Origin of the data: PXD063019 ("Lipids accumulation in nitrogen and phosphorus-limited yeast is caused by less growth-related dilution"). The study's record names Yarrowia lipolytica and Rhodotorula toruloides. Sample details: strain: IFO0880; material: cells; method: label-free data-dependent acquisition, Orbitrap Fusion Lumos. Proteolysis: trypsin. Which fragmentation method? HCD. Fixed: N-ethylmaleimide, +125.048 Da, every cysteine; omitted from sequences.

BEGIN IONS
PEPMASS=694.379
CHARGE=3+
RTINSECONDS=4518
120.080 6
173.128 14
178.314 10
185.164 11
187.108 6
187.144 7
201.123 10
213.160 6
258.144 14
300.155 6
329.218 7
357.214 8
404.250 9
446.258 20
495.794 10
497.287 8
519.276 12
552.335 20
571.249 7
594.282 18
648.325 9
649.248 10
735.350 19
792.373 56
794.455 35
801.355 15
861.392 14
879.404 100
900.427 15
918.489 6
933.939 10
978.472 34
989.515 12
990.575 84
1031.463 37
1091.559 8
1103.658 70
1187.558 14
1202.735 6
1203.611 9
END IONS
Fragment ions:
  120.080 imm. F
  173.128 internal SL-CO
  185.164 a2+
  187.108 internal VS
  201.123 internal SL
  213.160 b2+
  258.144 internal GTV
  329.218 y3-H2O+
  357.214 internal LVSG
  404.250 y4+
  446.258 b8++
  495.794 b9++
  497.287 b4+
  519.276 y5+
  552.335 b10++
  648.325 y6+
  735.350 y7+
  792.373 y8+
  794.455 b7+
  861.392 y9-H2O+
  879.404 y9+
  978.472 y10+
  990.575 b9+
  1091.559 y11+
  1103.658 b10+
  1202.735 b11+
Best hit: VIFHPSLPVLVSGSEDGTVK (confidence 99%)
Modifications: none | Calculated monoisotopic mass: 2080.1205 Da | Share of listed intensity explained: 77% | Residues whose order the peaks leave open: V1-I2, F3-H4, P5-L7, G17-K20